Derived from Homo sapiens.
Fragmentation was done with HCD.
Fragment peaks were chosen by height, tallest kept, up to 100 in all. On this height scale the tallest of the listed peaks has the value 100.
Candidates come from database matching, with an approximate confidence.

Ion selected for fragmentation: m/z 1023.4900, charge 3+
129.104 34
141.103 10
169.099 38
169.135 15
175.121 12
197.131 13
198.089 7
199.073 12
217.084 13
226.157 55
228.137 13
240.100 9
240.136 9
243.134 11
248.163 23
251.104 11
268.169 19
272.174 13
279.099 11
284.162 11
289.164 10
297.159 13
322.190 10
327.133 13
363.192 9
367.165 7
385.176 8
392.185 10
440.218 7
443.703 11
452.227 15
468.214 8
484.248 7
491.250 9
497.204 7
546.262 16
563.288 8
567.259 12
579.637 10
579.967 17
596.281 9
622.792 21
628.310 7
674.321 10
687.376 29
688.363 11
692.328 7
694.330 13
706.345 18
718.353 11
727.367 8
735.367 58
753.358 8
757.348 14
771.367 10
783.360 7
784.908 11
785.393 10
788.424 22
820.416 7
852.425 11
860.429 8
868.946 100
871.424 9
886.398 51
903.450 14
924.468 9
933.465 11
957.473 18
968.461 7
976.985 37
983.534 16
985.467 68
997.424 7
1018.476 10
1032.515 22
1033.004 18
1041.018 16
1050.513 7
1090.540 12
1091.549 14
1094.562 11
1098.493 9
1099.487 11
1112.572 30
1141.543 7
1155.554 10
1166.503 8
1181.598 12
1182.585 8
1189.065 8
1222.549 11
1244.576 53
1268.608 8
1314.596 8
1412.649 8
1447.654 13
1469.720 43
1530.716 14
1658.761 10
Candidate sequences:
  (+43.01)-AQLETSSEVQSEPAVPKPEDDTPVQDTK (90%)
Molecular formula: C128H206N34O53 | Monoisotopic mass: 3067.4469 Da | Share of listed intensity explained: 41% | Cleavages seen: 16 of 27 | Source protein: CapZ-interacting protein (RCSD1, Q6JBY9) | Location: 388-415 | Species: Homo sapiens | Precursor neutral mass: 3067.448 Da | Order not fixed by the main ion series: A1-E8, P16-K17, P18-E19, P23-V24, T27-K28
Labelled peaks: [(129.104, "y1-H2O"), (248.163, "y2"), (268.169, "internal PAV"), (363.192, "y3"), (385.176, "internal SEPA"), (440.218, "internal PVQD"), (452.227, "y8^2+"), (468.214, "b4-NH3"), (491.250, "y4"), (622.792, "y11^2+"), (687.376, "y6"), (735.367, "y13^2+"), (784.908, "y14^2+"), (788.424, "y7"), (820.416, "y15^2+"), (860.429, "y16-NH3^2+"), (868.946, "y16^2+"), (903.450, "y8"), (924.468, "y17-H2O^2+"), (933.465, "y17^2+"), (968.461, "y18-NH3^2+"), (976.985, "y18^2+"), (1018.476, "y9"), (1032.515, "y19-NH3^2+"), (1041.018, "y19^2+"), (1090.540, "y20^2+"), (1099.487, "b10-NH3"), (1244.576, "y11"), (1314.596, "b12-H2O"), (1412.649, "b13-NH3"), (1469.720, "y13")]